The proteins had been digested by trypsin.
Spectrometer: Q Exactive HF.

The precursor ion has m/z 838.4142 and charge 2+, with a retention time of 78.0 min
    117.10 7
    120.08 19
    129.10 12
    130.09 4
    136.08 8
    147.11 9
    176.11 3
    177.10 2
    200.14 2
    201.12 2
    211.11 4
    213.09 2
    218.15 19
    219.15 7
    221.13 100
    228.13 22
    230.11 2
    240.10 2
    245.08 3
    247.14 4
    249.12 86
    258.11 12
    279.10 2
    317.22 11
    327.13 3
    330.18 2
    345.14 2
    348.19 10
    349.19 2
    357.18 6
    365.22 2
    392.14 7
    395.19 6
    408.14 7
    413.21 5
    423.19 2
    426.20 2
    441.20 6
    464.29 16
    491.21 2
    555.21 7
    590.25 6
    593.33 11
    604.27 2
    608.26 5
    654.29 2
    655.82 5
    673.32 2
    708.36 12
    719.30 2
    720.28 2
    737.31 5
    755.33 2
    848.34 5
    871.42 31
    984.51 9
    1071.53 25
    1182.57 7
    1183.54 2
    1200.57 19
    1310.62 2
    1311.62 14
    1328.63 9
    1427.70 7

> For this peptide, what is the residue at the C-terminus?
Lysine (K)

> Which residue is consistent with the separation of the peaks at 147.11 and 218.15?
Here the gap is 71.04, a match for alanine (A) with its residue mass of 71.04.

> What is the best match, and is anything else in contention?
TFVQESIYDEFVAK (prob. 99%)

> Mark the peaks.
120.08 = immonium F | 129.10 = y1-H2O | 130.09 = y1-NH3 | 136.08 = immonium Y | 147.11 = y1 | 200.14 = y2-H2O | 201.12 = y2-NH3 | 218.15 = y2 | 219.15 = internal-FV-CO | 221.13 = a2 | 228.13 = internal-VQ | 230.11 = internal-QE-CO | 240.10 = internal-QE-H2O | 245.08 = internal-DE | 247.14 = internal-FV | 249.12 = b2 | 258.11 = internal-QE | 279.10 = internal-YD | 317.22 = y3 | 327.13 = internal-QES-H2O | 330.18 = b3-H2O | 345.14 = internal-QES | 348.19 = b3 | 357.18 = internal-VQE | 392.14 = internal-DEF | 408.14 = internal-YDE | 464.29 = y4 | 491.21 = internal-DEFV | 555.21 = internal-YDEF | 593.33 = y5 | 655.82 = y11-H2O 2+ | 708.36 = y6 | 871.42 = y7 | 984.51 = y8 | 1071.53 = y9 | 1182.57 = y10-H2O | 1200.57 = y10 | 1310.62 = y11-H2O | 1328.63 = y11 | 1427.70 = y12